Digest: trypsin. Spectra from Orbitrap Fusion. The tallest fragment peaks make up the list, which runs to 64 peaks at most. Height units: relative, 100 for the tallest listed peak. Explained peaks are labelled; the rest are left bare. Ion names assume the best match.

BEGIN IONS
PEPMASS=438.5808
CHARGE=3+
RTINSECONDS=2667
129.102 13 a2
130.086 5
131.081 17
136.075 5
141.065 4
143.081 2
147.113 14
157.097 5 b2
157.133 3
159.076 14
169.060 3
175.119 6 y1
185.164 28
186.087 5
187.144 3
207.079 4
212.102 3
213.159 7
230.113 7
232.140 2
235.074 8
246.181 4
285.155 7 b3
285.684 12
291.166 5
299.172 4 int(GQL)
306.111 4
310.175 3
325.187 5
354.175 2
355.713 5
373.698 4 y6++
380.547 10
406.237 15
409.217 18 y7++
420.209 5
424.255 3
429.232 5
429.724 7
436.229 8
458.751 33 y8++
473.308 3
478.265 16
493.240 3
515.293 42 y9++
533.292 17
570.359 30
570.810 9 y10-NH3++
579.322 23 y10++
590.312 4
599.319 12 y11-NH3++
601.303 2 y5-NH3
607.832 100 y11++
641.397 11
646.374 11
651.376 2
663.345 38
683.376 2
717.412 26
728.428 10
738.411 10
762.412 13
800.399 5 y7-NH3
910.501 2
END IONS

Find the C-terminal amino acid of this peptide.
R = arginine.

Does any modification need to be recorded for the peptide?
No modification to report.

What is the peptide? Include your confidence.
VGQLVAQEASRR - 99%
Probably mixed in: M(+15.99)SAPNLVK, charge 2, m/z 438.24; its peaks: 147.113 [y1], 235.074 [b2], 246.181 [y2], 306.111 [b3], 473.308 [y4], 570.359 [y5], 641.397 [y6], 728.428 [y7]